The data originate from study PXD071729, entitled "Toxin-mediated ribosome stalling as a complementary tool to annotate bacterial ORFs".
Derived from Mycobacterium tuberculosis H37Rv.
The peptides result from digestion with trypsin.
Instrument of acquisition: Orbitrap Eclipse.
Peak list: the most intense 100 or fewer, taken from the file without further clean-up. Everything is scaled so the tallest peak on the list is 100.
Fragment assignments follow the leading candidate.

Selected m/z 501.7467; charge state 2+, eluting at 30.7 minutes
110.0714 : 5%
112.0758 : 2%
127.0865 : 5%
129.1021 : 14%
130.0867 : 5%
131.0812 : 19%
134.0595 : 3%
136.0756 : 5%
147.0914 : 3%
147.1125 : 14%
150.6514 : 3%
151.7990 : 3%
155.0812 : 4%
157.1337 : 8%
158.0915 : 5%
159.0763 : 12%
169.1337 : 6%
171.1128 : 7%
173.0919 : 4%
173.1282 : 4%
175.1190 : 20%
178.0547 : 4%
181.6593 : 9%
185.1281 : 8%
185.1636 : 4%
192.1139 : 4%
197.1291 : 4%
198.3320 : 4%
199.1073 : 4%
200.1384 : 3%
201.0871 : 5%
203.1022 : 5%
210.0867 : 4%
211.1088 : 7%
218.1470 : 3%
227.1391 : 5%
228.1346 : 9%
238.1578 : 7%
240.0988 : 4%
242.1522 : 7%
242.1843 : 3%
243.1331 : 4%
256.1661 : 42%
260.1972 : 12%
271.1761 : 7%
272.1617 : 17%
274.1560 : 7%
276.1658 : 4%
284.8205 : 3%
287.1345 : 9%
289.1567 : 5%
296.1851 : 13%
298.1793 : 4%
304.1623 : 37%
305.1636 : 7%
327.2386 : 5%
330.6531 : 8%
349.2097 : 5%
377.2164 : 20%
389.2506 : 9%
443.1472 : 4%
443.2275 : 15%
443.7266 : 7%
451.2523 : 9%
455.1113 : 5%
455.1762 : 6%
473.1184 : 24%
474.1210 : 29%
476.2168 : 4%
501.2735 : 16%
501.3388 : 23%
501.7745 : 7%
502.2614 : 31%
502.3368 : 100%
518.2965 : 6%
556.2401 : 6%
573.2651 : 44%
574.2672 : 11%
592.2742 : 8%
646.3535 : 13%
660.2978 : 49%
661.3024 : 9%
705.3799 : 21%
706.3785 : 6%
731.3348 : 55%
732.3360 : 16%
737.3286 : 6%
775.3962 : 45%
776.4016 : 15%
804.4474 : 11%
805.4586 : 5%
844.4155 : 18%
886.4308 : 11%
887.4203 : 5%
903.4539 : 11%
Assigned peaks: 131.0812 [a2], 158.0915 [y1-NH3], 159.0763 [b2], 175.1190 [y1], 256.1661 [ALA internal], 272.1617 [b3], 287.1345 [y5(2+)], 304.1623 [y2], 305.1636 [y2 13C], 330.6531 [y6(2+)], 476.2168 [y4], 556.2401 [y5-NH3], 573.2651 [y5], 574.2672 [y5 13C], 660.2978 [y6], 661.3024 [y6 13C], 731.3348 [y7], 732.3360 [y7 13C], 844.4155 [y8]
Candidates, best first: {"SALASPGDER": "almost certain"}
Elemental formula: C40H67N13O17 | Theoretical neutral mass: 1001.4778 Da | Mass error: +1.1 ppm | Bond coverage: 7 of 9 | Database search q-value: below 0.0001 | From protein: Putative diacyglycerol O-acyltransferase Rv3480c (Rv3480c, P9WKA7) | Position in protein: 92-101 | Precursor neutral mass: 1001.479 Da